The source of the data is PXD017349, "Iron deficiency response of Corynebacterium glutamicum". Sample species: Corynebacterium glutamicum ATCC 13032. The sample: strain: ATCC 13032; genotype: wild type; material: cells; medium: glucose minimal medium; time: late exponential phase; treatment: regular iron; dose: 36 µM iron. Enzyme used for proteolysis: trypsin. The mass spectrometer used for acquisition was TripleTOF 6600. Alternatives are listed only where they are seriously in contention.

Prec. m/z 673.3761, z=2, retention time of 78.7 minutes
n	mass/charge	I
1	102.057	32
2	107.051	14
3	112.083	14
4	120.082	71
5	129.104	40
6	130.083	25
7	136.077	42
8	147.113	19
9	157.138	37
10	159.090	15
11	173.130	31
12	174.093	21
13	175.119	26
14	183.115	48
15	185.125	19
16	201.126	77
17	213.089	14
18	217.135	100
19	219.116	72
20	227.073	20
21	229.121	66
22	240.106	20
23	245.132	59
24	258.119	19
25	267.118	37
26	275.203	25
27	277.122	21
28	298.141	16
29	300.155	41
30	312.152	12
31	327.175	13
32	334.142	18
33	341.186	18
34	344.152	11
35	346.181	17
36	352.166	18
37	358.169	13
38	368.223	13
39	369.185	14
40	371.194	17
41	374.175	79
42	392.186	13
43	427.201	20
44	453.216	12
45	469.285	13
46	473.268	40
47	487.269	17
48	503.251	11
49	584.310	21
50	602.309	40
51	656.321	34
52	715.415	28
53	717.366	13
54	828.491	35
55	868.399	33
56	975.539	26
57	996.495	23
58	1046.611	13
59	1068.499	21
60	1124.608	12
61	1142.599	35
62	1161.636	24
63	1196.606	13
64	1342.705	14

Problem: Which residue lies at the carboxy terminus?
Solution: Arginine (R)

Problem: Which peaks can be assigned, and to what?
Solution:
175.12 y1 +R
715.42 y6
828.49 y7 +L
1046.61 y9 +AF
1161.64 y10 +D
300.16 b3 +ALD
371.19 b4 +A
584.31 y5-H2O
120.08 imm. F

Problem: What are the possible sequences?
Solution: {"ALDAFLLEQVAR": "99%"}